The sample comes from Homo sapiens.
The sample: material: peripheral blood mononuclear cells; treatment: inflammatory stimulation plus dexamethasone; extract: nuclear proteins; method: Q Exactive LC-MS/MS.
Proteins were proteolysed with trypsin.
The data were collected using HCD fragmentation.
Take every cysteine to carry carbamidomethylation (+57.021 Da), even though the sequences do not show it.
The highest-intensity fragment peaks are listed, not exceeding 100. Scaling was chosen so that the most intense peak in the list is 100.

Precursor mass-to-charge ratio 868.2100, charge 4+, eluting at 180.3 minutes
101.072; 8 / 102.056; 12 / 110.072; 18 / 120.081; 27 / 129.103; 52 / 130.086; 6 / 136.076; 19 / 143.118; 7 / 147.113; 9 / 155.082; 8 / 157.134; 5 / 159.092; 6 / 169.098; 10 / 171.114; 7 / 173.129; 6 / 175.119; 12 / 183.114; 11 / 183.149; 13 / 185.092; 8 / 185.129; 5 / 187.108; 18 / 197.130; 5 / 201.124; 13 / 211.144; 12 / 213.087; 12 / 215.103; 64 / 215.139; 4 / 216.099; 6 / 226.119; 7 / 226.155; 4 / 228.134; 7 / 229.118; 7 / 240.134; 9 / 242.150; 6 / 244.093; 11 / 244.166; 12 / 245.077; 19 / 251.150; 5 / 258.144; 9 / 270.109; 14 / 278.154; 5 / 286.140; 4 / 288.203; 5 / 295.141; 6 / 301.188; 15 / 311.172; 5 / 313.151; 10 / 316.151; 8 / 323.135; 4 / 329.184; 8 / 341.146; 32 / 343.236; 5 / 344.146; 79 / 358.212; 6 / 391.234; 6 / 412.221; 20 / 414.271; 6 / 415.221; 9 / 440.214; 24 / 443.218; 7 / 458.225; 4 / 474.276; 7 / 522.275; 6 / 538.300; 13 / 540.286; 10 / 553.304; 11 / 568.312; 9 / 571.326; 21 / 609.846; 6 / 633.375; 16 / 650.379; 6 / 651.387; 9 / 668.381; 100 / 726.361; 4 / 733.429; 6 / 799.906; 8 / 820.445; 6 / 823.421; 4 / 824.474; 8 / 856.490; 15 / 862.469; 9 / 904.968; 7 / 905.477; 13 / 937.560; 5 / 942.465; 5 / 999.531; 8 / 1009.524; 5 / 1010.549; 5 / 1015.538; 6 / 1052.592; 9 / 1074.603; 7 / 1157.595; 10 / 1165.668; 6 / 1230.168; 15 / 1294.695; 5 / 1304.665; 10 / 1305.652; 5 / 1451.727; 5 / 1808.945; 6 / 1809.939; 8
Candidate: VDEVPDGAVKPPTNKLPIFFFGTHETAFLGPK at M+1
ID confidence: 85%
Could also be: VDEVPDGAVKPPTN[Deamidated]KLPIFFFGTHETAFLGPK (5%)
Either deamidation, or the instrument picked a heavier isotope.
Calculated mass: 3467.8129 Da
Share of listed intensity explained: 52%
Bonds covered: 17 of 31
Source protein: PC4 and SFRS1-interacting protein (PSIP1, O75475)
Location: 25-56
Residues whose order the peaks leave open: V1-D2, P5-K10, P11-T13, N14-L16, P17-I18, G22-T23, T26-F28
Fragment assignments (best match): 147.113 y1; 244.166 y2; 301.188 y3; 414.271 y4; 733.429 y7; 862.469 y8; 999.531 y9; 1157.595 y11; 1304.665 y12; 1451.727 y13; 726.361 y13 2+; 799.906 y14 2+; 1808.945 y16; 904.968 y16 2+; 1230.168 y22 2+; 820.445 y22 3+; 215.103 b2; 344.146 b3; 443.218 b4; 1305.652 b13; 129.103 y1-H2O; 130.086 y1-NH3; 226.155 y2-H2O; 358.212 y7-H2O 2+; 187.108 a2; 316.151 a3; 415.221 a4; 228.134 internal GAV; 244.093 internal DGA; 270.109 internal PDG; 295.141 internal PTN-H2O; 313.151 internal PTN; 341.146 internal PDGA; 440.214 internal PDGAV; 538.300 internal PPTNK; 568.312 internal PDGAVK; 651.387 internal PPTNKL; 102.056 E immonium; 110.072 H immonium; 120.081 F immonium; 905.477 y16 2+ iso1; 1809.939 y16 iso1